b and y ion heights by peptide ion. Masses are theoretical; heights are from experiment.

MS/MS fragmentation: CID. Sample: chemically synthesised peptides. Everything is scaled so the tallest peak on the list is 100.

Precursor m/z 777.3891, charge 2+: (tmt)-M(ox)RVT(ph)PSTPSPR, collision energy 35
mz: 272.172, int: 8 (y2)
mz: 377.206, int: 1 (b1)
mz: 456.257, int: 19 (y4)
mz: 533.307, int: 3 (b2)
mz: 557.304, int: 12 (y5)
mz: 589.290, int: 2 (y10 2+)
mz: 632.375, int: 7 (b3)
mz: 641.807, int: 4 (b9 2+)
mz: 644.336, int: 3 (y6)
mz: 690.333, int: 2 (b10 2+)
mz: 741.389, int: 100 (y7)
mz: 813.389, int: 2 (b4)
mz: 922.403, int: 2 (y8)
mz: 997.474, int: 1 (b6)
mz: 1098.522, int: 1 (b7)
mz: 1282.606, int: 2 (b9)
mz: 1379.659, int: 1 (b10)

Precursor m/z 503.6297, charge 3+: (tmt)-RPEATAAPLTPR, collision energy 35
mz: 175.119, int: 8 (y1)
mz: 193.639, int: 4 (b1 2+)
mz: 242.166, int: 2 (b2 2+)
mz: 272.172, int: 8 (y2)
mz: 292.182, int: 35 (y5 2+)
mz: 306.687, int: 35 (b3 2+)
mz: 327.700, int: 2 (y6 2+)
mz: 342.206, int: 10 (b4 2+)
mz: 373.219, int: 12 (y3)
mz: 386.271, int: 4 (b1)
mz: 392.729, int: 18 (b5 2+)
mz: 428.248, int: 33 (b6 2+)
mz: 449.261, int: 16 (y9 2+)
mz: 463.766, int: 98 (b7 2+)
mz: 483.324, int: 16 (b2)
mz: 486.303, int: 14 (y4)
mz: 512.293, int: 27 (b8 2+)
mz: 513.783, int: 4 (y10 2+)
mz: 568.835, int: 47 (b9 2+)
mz: 583.356, int: 100 (y5)
mz: 612.367, int: 2 (b3)
mz: 619.359, int: 47 (b10 2+)
mz: 654.393, int: 24 (y6)
mz: 667.885, int: 8 (b11 2+)
mz: 683.404, int: 2 (b4)
mz: 725.430, int: 14 (y7)
mz: 784.451, int: 2 (b5)
mz: 826.478, int: 10 (y8)
mz: 855.489, int: 8 (b6)
mz: 897.515, int: 10 (y9)
mz: 926.526, int: 16 (b7)
mz: 1123.611, int: 4 (y11)

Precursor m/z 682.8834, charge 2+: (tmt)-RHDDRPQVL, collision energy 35
mz: 377.196, int: 2 (b4 2+)
mz: 386.271, int: 14 (b1)
mz: 456.282, int: 5 (y4)
mz: 523.330, int: 4 (b2)
mz: 567.802, int: 8 (b7 2+)
mz: 612.383, int: 64 (y5)
mz: 617.336, int: 17 (b8 2+)
mz: 638.357, int: 100 (b3)
mz: 727.410, int: 86 (y6)
mz: 753.384, int: 55 (b4)
mz: 842.437, int: 2 (y7)
mz: 909.485, int: 3 (b5)
mz: 979.496, int: 16 (y8)

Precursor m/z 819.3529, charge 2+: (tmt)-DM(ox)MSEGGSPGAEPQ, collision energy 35
mz: 244.129, int: 22 (y2)
mz: 373.172, int: 5 (y3)
mz: 598.283, int: 89 (y6)
mz: 623.273, int: 1 (b3)
mz: 685.315, int: 4 (y7)
mz: 710.305, int: 3 (b4)
mz: 742.337, int: 1 (y8)
mz: 799.358, int: 5 (y9)
mz: 839.348, int: 6 (b5)
mz: 896.369, int: 2 (b6)
mz: 928.401, int: 1 (y10)
mz: 953.391, int: 5 (b7)
mz: 1040.423, int: 100 (b8)
mz: 1137.475, int: 1 (b9)
mz: 1194.497, int: 2 (b10)
mz: 1265.534, int: 12 (b11)
mz: 1394.577, int: 86 (b12)

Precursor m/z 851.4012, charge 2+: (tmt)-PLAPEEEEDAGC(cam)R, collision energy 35
mz: 327.223, int: 1 (b1)
mz: 354.142, int: 1 (y6 2+)
mz: 392.171, int: 2 (y3)
mz: 440.307, int: 42 (b2)
mz: 463.208, int: 79 (y4)
mz: 483.185, int: 9 (y8 2+)
mz: 511.344, int: 63 (b3)
mz: 578.235, int: 12 (y5)
mz: 707.278, int: 11 (y6)
mz: 737.440, int: 14 (b5)
mz: 836.320, int: 5 (y7)
mz: 866.482, int: 12 (b6)
mz: 965.363, int: 13 (y8)
mz: 995.525, int: 14 (b7)
mz: 1094.406, int: 3 (y9)
mz: 1124.567, int: 13 (b8)
mz: 1191.458, int: 100 (y10)
mz: 1239.594, int: 81 (b9)
mz: 1262.495, int: 25 (y11)
mz: 1310.631, int: 7 (b10)
mz: 1367.653, int: 4 (b11)
mz: 1375.579, int: 6 (y12)
mz: 1527.683, int: 6 (b12)

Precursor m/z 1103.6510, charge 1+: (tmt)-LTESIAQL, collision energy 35
mz: 343.254, int: 4 (b1)
mz: 444.282, int: 5 (y4)
mz: 573.345, int: 24 (b3)
mz: 660.356, int: 42 (y6)
mz: 761.404, int: 1 (y7)
mz: 773.461, int: 56 (b5)
mz: 844.498, int: 74 (b6)
mz: 972.556, int: 100 (b7)

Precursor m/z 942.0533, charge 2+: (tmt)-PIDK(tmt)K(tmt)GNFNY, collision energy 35
mz: 440.307, int: 6 (b2)
mz: 555.334, int: 54 (b3)
mz: 557.235, int: 1 (y4)
mz: 635.429, int: 13 (b5 2+)
mz: 663.939, int: 8 (b6 2+)
mz: 664.890, int: 76 (y7 2+)
mz: 720.961, int: 27 (b7 2+)
mz: 722.403, int: 5 (y8 2+)
mz: 794.495, int: 15 (b8 2+)
mz: 851.516, int: 100 (b9 2+)
mz: 912.592, int: 7 (b4)
mz: 971.515, int: 8 (y6)
mz: 1269.850, int: 2 (b5)
mz: 1328.773, int: 53 (y7)
mz: 1443.800, int: 9 (y8)
mz: 1556.884, int: 1 (y9)

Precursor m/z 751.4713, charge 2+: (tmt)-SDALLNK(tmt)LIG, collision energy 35
mz: 317.202, int: 5 (b1)
mz: 432.229, int: 40 (b2)
mz: 500.342, int: 3 (y7 2+)
mz: 503.266, int: 11 (b3)
mz: 600.871, int: 73 (b7 2+)
mz: 616.350, int: 19 (b4)
mz: 657.413, int: 99 (b8 2+)
mz: 659.465, int: 9 (y4)
mz: 713.955, int: 100 (b9 2+)
mz: 729.434, int: 21 (b5)
mz: 773.508, int: 15 (y5)
mz: 843.477, int: 7 (b6)
mz: 886.592, int: 15 (y6)
mz: 999.676, int: 9 (y7)
mz: 1070.714, int: 36 (y8)
mz: 1185.740, int: 6 (y9)

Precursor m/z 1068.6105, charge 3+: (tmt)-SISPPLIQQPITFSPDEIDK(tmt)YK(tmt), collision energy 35
mz: 376.276, int: 36 (y1)
mz: 448.802, int: 64 (y3 2+)
mz: 517.318, int: 36 (b3)
mz: 539.339, int: 9 (y2)
mz: 562.858, int: 9 (y5 2+)
mz: 614.371, int: 9 (b4)
mz: 627.379, int: 36 (y6 2+)
mz: 711.424, int: 9 (b5)
mz: 733.419, int: 45 (y8 2+)
mz: 776.935, int: 27 (y9 2+)
mz: 824.508, int: 36 (b6)
mz: 850.469, int: 9 (y10 2+)
mz: 896.597, int: 36 (y3)
mz: 900.993, int: 18 (y11 2+)
mz: 937.592, int: 64 (b7)
mz: 957.535, int: 18 (y12 2+)
mz: 1006.061, int: 100 (y13 2+)
mz: 1011.624, int: 55 (y4)
mz: 1124.708, int: 18 (y5)
mz: 1193.709, int: 73 (b9)
mz: 1247.204, int: 9 (y17 2+)
mz: 1253.751, int: 18 (y6)
mz: 1290.762, int: 9 (b10)
mz: 1295.730, int: 18 (y18 2+)
mz: 1333.246, int: 9 (b20 2+)
mz: 1344.257, int: 73 (y19 2+)
mz: 1368.777, int: 18 (y7)
mz: 1387.773, int: 36 (y20 2+)
mz: 1403.846, int: 18 (b11)
mz: 1414.778, int: 27 (b21 2+)
mz: 1444.315, int: 18 (y21 2+)
mz: 1465.830, int: 36 (y8)
mz: 1504.894, int: 18 (b12)
mz: 1552.862, int: 36 (y9)
mz: 1651.962, int: 18 (b13)
mz: 1699.931, int: 9 (y10)
mz: 1800.978, int: 18 (y11)

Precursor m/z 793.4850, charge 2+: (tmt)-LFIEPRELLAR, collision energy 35
mz: 343.254, int: 13 (b1)
mz: 359.240, int: 1 (y3)
mz: 427.764, int: 4 (y7 2+)
mz: 472.324, int: 19 (y4)
mz: 490.323, int: 14 (b2)
mz: 493.305, int: 1 (b6 2+)
mz: 548.827, int: 3 (y9 2+)
mz: 557.827, int: 1 (b7 2+)
mz: 601.367, int: 6 (y5)
mz: 603.407, int: 14 (b3)
mz: 614.369, int: 3 (b8 2+)
mz: 622.362, int: 6 (y10 2+)
mz: 670.911, int: 7 (b9 2+)
mz: 706.429, int: 16 (b10 2+)
mz: 732.449, int: 100 (b4)
mz: 757.468, int: 3 (y6)
mz: 854.521, int: 64 (y7)
mz: 983.563, int: 4 (y8)
mz: 985.603, int: 3 (b6)
mz: 1096.647, int: 4 (y9)
mz: 1114.646, int: 13 (b7)
mz: 1227.730, int: 4 (b8)
mz: 1243.716, int: 4 (y10)
mz: 1340.814, int: 3 (b9)
mz: 1411.851, int: 22 (b10)

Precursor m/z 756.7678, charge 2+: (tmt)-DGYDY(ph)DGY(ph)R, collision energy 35
mz: 345.197, int: 50 (b1)
mz: 402.219, int: 13 (b2)
mz: 417.117, int: 1 (y5 2+)
mz: 418.149, int: 14 (y2)
mz: 474.630, int: 9 (y6 2+)
mz: 475.170, int: 100 (y3)
mz: 556.162, int: 5 (y7 2+)
mz: 565.282, int: 14 (b3)
mz: 584.673, int: 5 (y8 2+)
mz: 590.197, int: 10 (y4)
mz: 680.309, int: 97 (b4)
mz: 833.227, int: 58 (y5)
mz: 923.339, int: 13 (b5)
mz: 948.254, int: 10 (y6)
mz: 1038.365, int: 97 (b6)
mz: 1095.387, int: 16 (b7)
mz: 1111.317, int: 7 (y7)
mz: 1168.338, int: 57 (y8)
mz: 1338.417, int: 24 (b8)

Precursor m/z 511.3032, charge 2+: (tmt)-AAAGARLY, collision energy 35
mz: 182.081, int: 5 (y1)
mz: 295.165, int: 8 (y2)
mz: 301.207, int: 16 (b1)
mz: 364.224, int: 100 (b6 2+)
mz: 372.244, int: 15 (b2)
mz: 420.766, int: 15 (b7 2+)
mz: 443.282, int: 16 (b3)
mz: 451.266, int: 5 (y3)
mz: 500.303, int: 18 (b4)
mz: 522.303, int: 1 (y4)
mz: 571.340, int: 20 (b5)
mz: 579.325, int: 10 (y5)
mz: 650.362, int: 16 (y6)
mz: 721.399, int: 29 (y7)